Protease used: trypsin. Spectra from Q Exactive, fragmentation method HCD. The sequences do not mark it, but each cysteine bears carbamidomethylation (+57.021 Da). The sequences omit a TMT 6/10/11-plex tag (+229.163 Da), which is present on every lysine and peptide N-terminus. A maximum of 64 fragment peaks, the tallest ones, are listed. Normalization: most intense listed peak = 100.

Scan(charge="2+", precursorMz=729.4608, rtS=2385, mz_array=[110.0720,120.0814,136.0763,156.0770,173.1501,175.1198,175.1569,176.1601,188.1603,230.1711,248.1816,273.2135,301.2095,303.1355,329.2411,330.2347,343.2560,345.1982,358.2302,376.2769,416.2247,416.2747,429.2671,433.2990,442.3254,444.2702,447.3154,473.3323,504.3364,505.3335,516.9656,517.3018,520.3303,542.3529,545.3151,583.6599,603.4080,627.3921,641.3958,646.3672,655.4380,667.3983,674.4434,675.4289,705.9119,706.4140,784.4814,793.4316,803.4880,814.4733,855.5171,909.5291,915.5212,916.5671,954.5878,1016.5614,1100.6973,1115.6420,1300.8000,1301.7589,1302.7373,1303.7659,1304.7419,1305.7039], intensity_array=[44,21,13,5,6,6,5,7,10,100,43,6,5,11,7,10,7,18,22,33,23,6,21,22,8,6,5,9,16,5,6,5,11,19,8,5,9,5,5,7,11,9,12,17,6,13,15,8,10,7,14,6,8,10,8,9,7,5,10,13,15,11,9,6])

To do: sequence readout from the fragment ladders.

Precursor m/z 729.4608, charge 2+, neutral mass 1456.907 Da.

y ions, from the C-terminus, starting at water plus a proton (19.018):
y1 376.2769: +357.2591 = K(+229.16)
y2 433.2990: +57.0221 = G
y3 504.3364: +71.0374 = A
y4 603.4080: +99.0716 = V
y5 674.4434: +71.0354 = A
y6 803.4880: +129.0446 = E
y7 916.5671: +113.0791 = L/I
y9 1100.6973: +184.1302 = maybe A + L/I; order not shown
Gap between the last y ion and the whole peptide (MH+): 357.22 = Q with the terminal +229.16

Take a proton (1.007) as the start and read the b series from the N-terminus:
b1 358.2302: +357.2229 = Q with the terminal +229.16
b2 429.2671: +71.0369 = A
b3 542.3529: +113.0858 = L/I
b4 655.4380: +113.0851 = L/I
b5 784.4814: +129.0434 = E
b6 855.5171: +71.0357 = A
b7 954.5878: +99.0707 = V
Final b -> MH+ less water: 485.32 = maybe K(+229.16) + Q; order not shown

It matches QALLEAVAGK, which is 1456.902 Da by calculation. The mass differences alone cannot distinguish L from I.

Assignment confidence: 99%
Labelled peaks: [(230.1711, "tag ion"), (330.2347, "a1"), (358.2302, "b1"), (376.2769, "y1"), (416.2747, "y2-NH3"), (429.2671, "b2"), (433.2990, "y2"), (504.3364, "y3"), (542.3529, "b3"), (603.4080, "y4"), (655.4380, "b4"), (674.4434, "y5"), (784.4814, "b5"), (803.4880, "y6"), (855.5171, "b6"), (916.5671, "y7"), (954.5878, "b7"), (1100.6973, "y9")]
Further peaks fit a co-eluting peptide: DVTTFFSGK (2+, m/z 730.42): b2 444.2702, y3 520.3303, b3 545.3151, b4 646.3672, y4 667.3983, b5 793.4316, y5 814.4733, y6 915.5212, y7 1016.5614, y8 1115.6420